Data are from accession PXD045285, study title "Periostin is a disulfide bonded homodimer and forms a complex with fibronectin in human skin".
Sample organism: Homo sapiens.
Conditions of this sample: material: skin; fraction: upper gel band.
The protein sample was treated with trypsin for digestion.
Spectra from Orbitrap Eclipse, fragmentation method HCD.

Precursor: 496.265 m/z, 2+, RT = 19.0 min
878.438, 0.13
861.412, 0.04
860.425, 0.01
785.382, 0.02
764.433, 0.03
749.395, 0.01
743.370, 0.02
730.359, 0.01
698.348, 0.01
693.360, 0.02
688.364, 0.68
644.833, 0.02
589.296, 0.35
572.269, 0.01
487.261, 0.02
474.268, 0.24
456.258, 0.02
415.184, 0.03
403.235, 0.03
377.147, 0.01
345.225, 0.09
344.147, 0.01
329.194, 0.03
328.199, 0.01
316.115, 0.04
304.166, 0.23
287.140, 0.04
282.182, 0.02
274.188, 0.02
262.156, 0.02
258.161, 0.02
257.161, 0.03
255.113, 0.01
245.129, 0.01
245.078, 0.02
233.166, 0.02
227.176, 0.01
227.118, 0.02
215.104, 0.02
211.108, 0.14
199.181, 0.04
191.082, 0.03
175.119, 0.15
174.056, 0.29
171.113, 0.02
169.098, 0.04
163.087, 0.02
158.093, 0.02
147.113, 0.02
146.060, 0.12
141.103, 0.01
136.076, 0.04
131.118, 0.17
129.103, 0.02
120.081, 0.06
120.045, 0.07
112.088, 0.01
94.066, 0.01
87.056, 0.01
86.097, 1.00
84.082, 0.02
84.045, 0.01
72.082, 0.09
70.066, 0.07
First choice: LW[Trp->Kynurenin]VDEAVR 90%
PTMs: oxidation to kynurenine on W2 | Matched intensity: 69% | Bond coverage: 7 of 7 | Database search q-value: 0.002 | From protein: Epiplakin (EPPK1, P58107) | Position in protein: 337-344 | Protein's organism: Homo sapiens | Order not fixed by the main ion series: none
Fragment ions:
  72.082 V immonium
  84.045 E-H2O immonium
  86.097 L/I immonium
  112.088 R-NH3 immonium
  158.093 y1-NH3
  171.113 int AV
  175.119 y1
  215.104 int VD
  245.078 int DE
  257.161 y2-NH3
  274.188 y2
  304.166 b2
  316.115 int DEA
  328.199 y3-NH3
  344.147 int VDE
  345.225 y3
  403.235 b3
  415.184 int VDEA
  456.258 y4-H2O
  474.268 y4
  487.261 prec-H2O++
  572.269 y5-NH3
  589.296 y5
  688.364 y6
  860.425 y7-H2O
  861.412 y7-NH3
  878.438 y7